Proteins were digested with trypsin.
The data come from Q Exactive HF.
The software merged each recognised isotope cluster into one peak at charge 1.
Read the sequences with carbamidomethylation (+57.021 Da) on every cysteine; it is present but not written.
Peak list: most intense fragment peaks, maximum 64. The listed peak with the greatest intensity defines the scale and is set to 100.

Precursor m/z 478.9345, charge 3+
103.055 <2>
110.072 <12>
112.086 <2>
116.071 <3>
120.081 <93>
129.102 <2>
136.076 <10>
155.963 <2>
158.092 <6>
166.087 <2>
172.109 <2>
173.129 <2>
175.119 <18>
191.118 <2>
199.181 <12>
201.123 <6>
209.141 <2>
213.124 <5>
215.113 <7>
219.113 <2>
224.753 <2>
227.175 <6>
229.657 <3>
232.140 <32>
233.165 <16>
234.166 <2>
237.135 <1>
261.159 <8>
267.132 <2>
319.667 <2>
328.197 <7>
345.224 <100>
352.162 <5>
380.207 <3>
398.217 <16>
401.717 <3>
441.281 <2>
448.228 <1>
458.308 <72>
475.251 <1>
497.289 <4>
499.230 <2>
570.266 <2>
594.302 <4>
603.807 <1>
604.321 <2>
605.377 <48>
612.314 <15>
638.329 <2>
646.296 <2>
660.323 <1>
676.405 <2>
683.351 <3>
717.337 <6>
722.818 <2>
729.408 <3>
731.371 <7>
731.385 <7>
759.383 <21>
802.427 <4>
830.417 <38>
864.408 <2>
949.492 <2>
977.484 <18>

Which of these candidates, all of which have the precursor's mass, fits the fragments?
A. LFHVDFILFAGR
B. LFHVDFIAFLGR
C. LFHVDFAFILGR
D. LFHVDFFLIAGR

Choice C (LFHVDFAFILGR).

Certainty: 99%
Annotated peaks: 345.224 = y3 | 120.081 = immonium F | 458.308 = y4 | 605.377 = y5 | 830.417 = b7 | 232.140 = y2 | 759.383 = b6 | 977.484 = b8 | 175.119 = y1 | 233.165 = a2 | 398.217 = b3 | 612.314 = b5 | 110.072 = immonium H | 199.181 = internal IL-28 | 261.159 = b2 | 731.385 = a6 | 215.113 = y2-17 | 328.197 = y3-17 | 158.092 = y1-17 | 227.175 = internal IL | 352.162 = internal HVD | 497.289 = b4 | 594.302 = b5-18 | 802.427 = a7 | 229.657 = y4^2 | 380.207 = b3-18 | 499.230 = internal FHVD | 219.113 = internal FA | 949.492 = a8 | 441.281 = y4-17 | 191.118 = internal FA-28 | 676.405 = y6 | 112.086 = immonium R-17 | 209.141 = internal HV-28 | 237.135 = internal HV